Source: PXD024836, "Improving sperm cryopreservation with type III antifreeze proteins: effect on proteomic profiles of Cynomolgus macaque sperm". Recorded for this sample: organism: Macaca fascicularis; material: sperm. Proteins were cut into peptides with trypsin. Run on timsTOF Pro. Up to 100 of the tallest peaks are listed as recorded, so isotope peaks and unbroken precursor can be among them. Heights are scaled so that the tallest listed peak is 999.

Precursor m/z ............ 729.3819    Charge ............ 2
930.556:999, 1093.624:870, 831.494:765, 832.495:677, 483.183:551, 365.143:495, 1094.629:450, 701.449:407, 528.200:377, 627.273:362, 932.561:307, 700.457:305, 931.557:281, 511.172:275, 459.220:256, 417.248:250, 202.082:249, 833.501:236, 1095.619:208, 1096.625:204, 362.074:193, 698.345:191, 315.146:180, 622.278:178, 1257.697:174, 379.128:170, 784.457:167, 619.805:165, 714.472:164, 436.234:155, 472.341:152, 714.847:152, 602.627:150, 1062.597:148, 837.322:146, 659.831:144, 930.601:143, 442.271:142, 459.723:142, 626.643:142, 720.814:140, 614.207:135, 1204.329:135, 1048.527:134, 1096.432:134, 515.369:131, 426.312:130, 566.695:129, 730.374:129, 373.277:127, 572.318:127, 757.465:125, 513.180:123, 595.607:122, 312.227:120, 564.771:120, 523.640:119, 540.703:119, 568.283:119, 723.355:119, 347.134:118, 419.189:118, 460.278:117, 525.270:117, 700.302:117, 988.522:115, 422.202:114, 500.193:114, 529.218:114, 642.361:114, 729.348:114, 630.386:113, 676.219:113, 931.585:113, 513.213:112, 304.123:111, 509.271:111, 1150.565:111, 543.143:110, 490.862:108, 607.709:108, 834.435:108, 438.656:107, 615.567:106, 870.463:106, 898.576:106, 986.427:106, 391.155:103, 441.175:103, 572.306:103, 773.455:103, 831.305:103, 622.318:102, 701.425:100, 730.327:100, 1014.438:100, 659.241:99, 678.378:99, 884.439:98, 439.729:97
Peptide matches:
#1 SNYYVMDLVLIK, confident
Monoisotopic mass: 1456.7636 Da | Explained intensity: 39% | Bond coverage: 7 of 11 | Precursor neutral mass: 1456.749 Da
Peak identities: 202.082 (b2), 347.134 (b3-H2O), 365.143 (b3), 373.277 (y3), 441.175 (NYY internal), 472.341 (y4), 511.172 (b4-NH3), 528.200 (b4), 627.273 (b5), 700.457 (y6), 831.494 (y7), 832.495 (y7 13C), 833.501 (y7 13C2), 930.556 (y8), 931.557 (y8 13C), 932.561 (y8 13C2), 986.427 (b8), 1093.624 (y9), 1094.629 (y9 13C)